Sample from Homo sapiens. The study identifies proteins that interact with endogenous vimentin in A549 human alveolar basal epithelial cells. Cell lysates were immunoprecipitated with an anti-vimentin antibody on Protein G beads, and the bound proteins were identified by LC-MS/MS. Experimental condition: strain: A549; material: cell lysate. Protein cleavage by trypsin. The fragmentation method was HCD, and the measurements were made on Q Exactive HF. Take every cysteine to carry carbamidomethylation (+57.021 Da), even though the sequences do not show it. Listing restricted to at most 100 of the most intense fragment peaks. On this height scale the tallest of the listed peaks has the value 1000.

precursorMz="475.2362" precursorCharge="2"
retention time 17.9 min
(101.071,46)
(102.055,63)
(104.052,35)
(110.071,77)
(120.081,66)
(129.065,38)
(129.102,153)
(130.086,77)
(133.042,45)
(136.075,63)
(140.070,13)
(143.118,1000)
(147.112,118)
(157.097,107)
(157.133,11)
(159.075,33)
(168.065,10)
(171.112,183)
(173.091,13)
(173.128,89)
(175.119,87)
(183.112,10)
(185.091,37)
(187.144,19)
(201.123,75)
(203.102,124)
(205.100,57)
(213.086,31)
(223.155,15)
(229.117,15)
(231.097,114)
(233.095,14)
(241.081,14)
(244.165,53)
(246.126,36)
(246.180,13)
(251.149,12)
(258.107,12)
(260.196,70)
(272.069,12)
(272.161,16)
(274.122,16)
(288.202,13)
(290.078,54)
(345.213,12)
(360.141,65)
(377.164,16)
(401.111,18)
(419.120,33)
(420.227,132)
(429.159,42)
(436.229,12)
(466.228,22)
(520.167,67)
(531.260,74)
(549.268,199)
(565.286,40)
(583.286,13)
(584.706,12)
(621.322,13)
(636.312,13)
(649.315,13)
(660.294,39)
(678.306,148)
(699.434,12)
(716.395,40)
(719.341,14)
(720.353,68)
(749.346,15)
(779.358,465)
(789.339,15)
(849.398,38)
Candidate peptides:
- GITEECLK | 0.99
Formula: C39H68N10O15S
Calculated mass: 948.4586 Da
Explained intensity: 71%
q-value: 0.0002
Observed mass: 948.458 Da
Order taken from the database: G1-I2
Fragment annotation:
- y1, 147.112
- y2, 260.196
- y3, 420.227
- y4, 549.268
- y5, 678.306
- y6, 779.358
- b2, 171.112
- b3, 272.161
- y1-18, 129.102
- y1-17, 130.086
- y4-18, 531.260
- y5-18, 660.294
- a2, 143.118
- a3, 244.165
- parent-18^2+, 466.228
- TE-28 internal, 203.102
- TE-18 internal, 213.086
- TE internal, 231.097
- CL-28 internal, 246.126
- EC-18 internal, 272.069
- CL internal, 274.122
- EC internal, 290.078
- TEE internal, 360.141
- EEC-18 internal, 401.111
- EEC internal, 419.120
- TEEC internal, 520.167
- Imm-E, 102.055
- Imm-C(cam), 133.042